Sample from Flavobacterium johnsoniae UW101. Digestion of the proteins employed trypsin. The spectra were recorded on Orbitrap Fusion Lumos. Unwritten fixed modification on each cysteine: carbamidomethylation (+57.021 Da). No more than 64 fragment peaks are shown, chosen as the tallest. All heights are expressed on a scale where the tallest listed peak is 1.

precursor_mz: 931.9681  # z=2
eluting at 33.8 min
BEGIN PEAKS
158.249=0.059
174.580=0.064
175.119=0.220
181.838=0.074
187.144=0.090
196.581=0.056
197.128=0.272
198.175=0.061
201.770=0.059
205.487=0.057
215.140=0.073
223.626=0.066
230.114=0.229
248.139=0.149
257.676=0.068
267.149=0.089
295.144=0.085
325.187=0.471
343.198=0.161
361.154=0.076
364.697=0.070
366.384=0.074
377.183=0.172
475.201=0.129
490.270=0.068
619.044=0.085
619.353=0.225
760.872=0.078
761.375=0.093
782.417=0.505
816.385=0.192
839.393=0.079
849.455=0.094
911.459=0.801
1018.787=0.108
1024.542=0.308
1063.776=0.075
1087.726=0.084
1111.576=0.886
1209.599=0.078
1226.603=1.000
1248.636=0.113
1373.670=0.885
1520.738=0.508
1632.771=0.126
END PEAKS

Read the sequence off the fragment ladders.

In neutral form, the 2+ precursor at m/z 931.9681 has a mass of 1861.922 Da.

y ions read from the C-terminal end; the starting point is water plus a proton (19.018):
y1 175.119: +156.101 = R
y? 619.353: +444.234 = residues not identified by this step
y? 782.417: +163.064 = Y
y? 911.459: +129.042 = E
y? 1024.542: +113.083 = L/I
y? 1111.576: +87.034 = S
y? 1226.603: +115.027 = D
y? 1373.670: +147.067 = F
y? 1520.738: +147.068 = F
MH+ minus the last y ion: 342.19 = a gap, perhaps R + W

b ladder from the N-terminus, baseline proton = 1.007:
b2 215.140: +214.133 = a gap, perhaps L/I + T
b3 343.198: +128.058 = Q
b4 490.270: +147.072 = F
b? 839.393: +349.123 = a gap, perhaps W + Y

From these steps alone: {214.133}QFFDSLEY{444.234}R. Leu and Ile weigh the same, so both are written L.

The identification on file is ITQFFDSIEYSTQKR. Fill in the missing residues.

- IT: calculated 214.132, observed 214.133
- STQK: calculated 444.233, observed 444.234
Its calculated mass is 1861.921 Da, and the precursor gives 1861.922.

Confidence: 99%
Matched peaks: y1 at 175.119; y5 at 619.353; y6 at 782.417; y7 at 911.459; y8 at 1024.542; y9 at 1111.576; y10 at 1226.603; y11 at 1373.670; y12 at 1520.738; y12^2 at 760.872; b2 at 215.140; b3 at 343.198; b4 at 490.270; b7 at 839.393; y13-NH3^2 at 816.385; b2-H2O at 197.128; b3-H2O at 325.187; a2 at 187.144; internal TQ at 230.114; internal FF-CO at 267.149; internal FF at 295.144; internal TQF at 377.183; y12^2 isotope at 761.375